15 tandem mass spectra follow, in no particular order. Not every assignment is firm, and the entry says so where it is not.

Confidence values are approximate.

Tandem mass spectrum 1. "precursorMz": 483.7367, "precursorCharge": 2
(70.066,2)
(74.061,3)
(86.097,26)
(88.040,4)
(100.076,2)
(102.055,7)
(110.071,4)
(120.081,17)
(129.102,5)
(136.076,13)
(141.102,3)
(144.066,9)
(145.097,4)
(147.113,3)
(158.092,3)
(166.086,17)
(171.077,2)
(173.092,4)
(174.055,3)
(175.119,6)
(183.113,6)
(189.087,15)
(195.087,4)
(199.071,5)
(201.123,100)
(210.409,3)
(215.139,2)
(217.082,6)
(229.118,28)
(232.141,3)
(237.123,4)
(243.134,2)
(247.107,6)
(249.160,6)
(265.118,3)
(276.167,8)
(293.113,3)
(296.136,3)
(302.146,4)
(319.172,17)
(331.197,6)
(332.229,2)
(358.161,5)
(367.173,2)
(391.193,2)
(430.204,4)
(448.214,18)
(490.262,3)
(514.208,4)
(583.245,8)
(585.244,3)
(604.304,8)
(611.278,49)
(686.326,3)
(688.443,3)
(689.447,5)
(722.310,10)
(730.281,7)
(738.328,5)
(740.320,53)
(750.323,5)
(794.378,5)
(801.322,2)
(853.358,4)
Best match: SKVGM(ox)EGSR (prob. 0.40)
Peak identities: imm(E) = 102.055 | y1-NH3 = 158.092 | y1 = 175.119 | y3-NH3 = 302.146 | y3 = 319.172 | y7-H2O²⁺ = 367.173 | y4-H2O = 430.204 | y4 = 448.214

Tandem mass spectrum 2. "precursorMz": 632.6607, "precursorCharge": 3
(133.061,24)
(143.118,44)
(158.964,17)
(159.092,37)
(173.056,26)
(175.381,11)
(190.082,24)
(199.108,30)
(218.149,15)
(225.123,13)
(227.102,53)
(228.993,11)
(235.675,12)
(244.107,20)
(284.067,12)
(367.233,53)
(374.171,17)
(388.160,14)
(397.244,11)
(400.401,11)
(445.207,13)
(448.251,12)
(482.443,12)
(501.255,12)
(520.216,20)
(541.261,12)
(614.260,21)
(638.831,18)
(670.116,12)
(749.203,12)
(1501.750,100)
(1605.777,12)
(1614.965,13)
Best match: (pyro)-QLGIPEFAC(cam)TQHSILAK (prob. 0.60)
Peak identities: y2 = 218.149 | b2 = 225.123 | y13 = 1501.750

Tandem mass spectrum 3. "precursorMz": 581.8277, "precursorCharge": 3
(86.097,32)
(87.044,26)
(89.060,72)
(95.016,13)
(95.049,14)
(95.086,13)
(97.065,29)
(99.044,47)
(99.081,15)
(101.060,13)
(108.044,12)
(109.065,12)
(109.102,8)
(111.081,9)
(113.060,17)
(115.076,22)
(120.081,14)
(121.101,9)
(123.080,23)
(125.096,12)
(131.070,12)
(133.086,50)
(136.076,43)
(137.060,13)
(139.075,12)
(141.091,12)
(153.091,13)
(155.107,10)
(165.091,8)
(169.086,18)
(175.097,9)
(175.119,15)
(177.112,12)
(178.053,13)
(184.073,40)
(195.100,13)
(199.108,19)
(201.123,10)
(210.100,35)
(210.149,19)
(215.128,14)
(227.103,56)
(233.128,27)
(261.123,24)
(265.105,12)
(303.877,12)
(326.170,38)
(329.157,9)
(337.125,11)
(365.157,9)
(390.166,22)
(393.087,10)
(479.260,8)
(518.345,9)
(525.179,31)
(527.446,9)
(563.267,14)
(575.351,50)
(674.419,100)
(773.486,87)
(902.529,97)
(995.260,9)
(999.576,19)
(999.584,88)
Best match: unknown

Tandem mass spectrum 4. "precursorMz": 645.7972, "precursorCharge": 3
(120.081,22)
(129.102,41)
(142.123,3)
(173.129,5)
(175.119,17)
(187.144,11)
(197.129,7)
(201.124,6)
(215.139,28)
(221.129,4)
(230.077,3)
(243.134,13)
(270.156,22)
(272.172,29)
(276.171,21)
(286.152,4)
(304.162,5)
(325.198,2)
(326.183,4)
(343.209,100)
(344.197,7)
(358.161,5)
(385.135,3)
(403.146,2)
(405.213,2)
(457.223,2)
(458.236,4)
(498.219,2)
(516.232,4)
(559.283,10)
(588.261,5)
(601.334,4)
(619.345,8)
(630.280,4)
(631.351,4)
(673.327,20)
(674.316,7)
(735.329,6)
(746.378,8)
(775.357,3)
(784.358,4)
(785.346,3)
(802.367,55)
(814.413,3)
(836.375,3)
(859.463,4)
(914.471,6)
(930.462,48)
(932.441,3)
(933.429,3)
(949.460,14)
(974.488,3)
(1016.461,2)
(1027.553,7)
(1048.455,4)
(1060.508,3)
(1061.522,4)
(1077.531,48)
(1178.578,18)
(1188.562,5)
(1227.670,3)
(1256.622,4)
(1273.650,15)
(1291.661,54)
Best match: no reliable match

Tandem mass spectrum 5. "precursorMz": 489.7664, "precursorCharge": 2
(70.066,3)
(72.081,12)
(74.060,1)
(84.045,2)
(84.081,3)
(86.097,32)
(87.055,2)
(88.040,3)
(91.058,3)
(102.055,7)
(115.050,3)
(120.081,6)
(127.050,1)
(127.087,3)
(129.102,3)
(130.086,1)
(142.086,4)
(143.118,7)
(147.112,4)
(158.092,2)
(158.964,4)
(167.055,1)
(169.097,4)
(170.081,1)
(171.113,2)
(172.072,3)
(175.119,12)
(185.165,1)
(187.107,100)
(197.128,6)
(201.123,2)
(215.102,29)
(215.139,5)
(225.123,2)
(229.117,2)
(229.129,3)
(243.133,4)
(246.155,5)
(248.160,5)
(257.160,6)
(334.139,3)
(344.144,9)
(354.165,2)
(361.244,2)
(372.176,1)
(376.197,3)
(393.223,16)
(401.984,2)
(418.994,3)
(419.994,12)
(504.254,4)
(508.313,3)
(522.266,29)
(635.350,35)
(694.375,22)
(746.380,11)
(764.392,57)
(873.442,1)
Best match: GGGLGEFLTK (prob. 0.95)
Formula: C44H71N11O14
Error: +0.1 ppm
Intensity explained: 19%
Protein: Putative Nitrogen regulatory protein P-II 2 (NCAV_1702, A0A2K5ATA3)
Species: Candidatus Nitrosocaldus
Peak identities: imm(T) = 74.060 | imm(E-H2O) = 84.045 | imm(K-NH3) = 84.081 | imm(L/I) = 86.097 | a2 = 87.055 | imm(E) = 102.055 | b2 = 115.050 | imm(F) = 120.081 | y1-H2O = 129.102 | y1-NH3 = 130.086 | y1 = 147.112 | b3 = 172.072 | y2 = 248.160 | y3 = 361.244 | y4 = 508.313 | y6 = 694.375

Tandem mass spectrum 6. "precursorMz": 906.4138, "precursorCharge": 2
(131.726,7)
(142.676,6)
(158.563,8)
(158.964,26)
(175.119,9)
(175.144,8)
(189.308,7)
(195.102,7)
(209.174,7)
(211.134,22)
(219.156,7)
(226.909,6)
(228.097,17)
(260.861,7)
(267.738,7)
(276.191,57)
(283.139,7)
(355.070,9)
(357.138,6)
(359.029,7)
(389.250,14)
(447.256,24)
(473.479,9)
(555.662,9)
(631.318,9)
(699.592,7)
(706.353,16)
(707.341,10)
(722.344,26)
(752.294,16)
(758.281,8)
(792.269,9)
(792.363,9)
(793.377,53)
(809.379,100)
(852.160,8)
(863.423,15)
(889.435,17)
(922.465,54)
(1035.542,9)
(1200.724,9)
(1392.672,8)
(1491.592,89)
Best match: no confident match

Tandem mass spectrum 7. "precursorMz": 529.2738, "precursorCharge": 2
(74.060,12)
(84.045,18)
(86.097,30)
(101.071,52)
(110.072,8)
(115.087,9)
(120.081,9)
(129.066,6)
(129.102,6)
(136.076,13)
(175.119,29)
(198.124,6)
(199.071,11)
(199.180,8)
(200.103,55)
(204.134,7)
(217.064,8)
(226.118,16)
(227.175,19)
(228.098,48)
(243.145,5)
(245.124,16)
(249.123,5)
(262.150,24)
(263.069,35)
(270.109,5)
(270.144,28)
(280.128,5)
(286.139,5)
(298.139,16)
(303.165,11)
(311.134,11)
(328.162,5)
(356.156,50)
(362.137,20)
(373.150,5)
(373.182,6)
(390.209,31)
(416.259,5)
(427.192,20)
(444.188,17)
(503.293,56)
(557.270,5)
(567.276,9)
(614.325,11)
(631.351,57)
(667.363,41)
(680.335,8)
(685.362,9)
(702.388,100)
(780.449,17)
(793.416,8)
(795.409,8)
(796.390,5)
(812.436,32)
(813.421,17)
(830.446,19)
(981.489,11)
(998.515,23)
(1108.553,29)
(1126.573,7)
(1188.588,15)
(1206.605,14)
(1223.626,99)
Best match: unidentified

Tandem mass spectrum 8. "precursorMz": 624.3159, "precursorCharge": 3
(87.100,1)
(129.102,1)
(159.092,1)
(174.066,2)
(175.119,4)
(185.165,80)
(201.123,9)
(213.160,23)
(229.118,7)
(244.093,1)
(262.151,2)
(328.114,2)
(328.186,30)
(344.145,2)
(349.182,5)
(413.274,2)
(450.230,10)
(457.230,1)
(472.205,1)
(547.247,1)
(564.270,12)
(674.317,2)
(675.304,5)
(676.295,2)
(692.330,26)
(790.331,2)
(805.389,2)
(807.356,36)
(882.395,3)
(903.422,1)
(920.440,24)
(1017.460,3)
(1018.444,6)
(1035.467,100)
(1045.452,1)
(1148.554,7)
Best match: unidentified

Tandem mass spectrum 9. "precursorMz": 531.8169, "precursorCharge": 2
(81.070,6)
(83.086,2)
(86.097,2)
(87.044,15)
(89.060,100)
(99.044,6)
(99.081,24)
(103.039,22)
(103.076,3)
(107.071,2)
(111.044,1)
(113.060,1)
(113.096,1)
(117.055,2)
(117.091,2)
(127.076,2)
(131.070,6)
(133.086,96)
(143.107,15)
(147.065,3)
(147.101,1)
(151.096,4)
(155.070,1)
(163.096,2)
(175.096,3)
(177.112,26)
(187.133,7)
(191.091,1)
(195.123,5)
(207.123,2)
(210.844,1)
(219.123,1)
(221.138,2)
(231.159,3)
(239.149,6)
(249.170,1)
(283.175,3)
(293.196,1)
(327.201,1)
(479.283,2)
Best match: none found

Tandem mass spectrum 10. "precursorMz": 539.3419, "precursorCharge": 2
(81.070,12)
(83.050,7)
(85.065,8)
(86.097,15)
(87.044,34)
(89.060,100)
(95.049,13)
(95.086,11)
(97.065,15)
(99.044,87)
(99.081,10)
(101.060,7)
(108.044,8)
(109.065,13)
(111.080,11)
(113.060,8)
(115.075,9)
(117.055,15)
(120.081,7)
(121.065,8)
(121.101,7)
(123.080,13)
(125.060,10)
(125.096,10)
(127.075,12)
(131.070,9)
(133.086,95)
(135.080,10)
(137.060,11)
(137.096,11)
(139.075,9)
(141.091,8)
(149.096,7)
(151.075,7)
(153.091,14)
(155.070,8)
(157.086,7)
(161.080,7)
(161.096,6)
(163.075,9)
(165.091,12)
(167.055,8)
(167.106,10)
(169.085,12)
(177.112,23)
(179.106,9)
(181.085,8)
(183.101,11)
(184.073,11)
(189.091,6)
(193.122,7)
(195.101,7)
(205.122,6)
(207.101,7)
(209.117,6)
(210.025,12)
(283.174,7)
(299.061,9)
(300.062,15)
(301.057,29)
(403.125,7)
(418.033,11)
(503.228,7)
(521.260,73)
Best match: unassigned

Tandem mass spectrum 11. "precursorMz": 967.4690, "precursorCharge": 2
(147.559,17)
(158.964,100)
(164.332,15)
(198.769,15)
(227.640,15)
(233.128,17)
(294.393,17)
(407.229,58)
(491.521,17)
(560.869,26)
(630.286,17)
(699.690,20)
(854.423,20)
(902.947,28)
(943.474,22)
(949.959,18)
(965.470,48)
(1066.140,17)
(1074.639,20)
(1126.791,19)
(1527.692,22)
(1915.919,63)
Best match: MKQLFTSESVTEGHPDK (prob. 0.40)
Peak identities: b8 = 965.470

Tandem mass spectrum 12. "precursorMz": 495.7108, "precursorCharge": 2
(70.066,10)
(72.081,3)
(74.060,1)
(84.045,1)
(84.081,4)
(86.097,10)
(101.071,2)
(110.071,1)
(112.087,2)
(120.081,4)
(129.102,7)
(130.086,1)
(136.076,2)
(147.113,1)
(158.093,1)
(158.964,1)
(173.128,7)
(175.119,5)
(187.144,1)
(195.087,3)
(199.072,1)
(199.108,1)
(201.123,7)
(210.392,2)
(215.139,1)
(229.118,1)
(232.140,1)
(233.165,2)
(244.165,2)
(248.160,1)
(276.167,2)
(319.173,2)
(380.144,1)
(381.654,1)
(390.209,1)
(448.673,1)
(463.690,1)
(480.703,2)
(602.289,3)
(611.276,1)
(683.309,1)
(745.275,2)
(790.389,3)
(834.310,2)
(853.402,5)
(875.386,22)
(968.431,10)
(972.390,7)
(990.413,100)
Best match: unassigned

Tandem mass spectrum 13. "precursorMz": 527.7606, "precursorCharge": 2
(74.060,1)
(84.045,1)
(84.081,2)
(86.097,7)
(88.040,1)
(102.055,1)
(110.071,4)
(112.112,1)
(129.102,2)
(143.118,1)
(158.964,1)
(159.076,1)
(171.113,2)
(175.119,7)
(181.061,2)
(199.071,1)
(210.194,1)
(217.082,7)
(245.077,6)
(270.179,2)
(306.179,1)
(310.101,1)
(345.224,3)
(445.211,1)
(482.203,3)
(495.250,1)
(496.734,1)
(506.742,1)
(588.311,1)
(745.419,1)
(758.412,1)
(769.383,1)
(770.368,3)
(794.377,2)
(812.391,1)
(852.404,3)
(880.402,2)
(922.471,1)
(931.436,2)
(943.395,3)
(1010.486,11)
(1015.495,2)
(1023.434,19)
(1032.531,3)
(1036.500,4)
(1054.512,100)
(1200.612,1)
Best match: no confident match

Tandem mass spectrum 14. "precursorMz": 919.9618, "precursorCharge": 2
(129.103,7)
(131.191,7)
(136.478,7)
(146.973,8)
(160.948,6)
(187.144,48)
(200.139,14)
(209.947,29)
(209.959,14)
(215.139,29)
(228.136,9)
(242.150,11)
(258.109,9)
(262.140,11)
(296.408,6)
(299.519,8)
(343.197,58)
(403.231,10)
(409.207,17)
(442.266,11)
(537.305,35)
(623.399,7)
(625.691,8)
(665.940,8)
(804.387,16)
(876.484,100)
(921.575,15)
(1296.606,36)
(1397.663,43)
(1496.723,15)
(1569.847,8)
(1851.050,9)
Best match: unknown

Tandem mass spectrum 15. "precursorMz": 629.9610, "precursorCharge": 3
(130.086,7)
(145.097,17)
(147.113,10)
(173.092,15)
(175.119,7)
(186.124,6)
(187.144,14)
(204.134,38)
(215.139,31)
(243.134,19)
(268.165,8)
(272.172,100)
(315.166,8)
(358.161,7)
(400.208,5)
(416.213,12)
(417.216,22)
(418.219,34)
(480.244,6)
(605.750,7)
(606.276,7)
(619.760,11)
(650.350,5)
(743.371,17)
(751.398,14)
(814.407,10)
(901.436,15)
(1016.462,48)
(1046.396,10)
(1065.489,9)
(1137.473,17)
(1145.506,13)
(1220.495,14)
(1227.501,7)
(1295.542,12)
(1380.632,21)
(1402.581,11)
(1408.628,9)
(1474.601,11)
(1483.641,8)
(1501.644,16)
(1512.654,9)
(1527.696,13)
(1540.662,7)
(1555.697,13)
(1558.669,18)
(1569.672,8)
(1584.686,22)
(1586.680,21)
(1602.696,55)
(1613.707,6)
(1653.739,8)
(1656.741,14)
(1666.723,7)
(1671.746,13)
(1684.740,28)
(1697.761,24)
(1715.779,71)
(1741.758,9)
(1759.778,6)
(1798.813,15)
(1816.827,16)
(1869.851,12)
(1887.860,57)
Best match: no reliable match

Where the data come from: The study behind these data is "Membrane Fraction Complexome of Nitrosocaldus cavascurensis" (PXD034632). Species of origin: Candidatus Nitrosocaldus cavascurensis. Protein cleavage by trypsin. Source instrument: Q Exactive HF. The peak lists were processed by MaxQuant, which moves fragments of known charge to their 1+ m/z.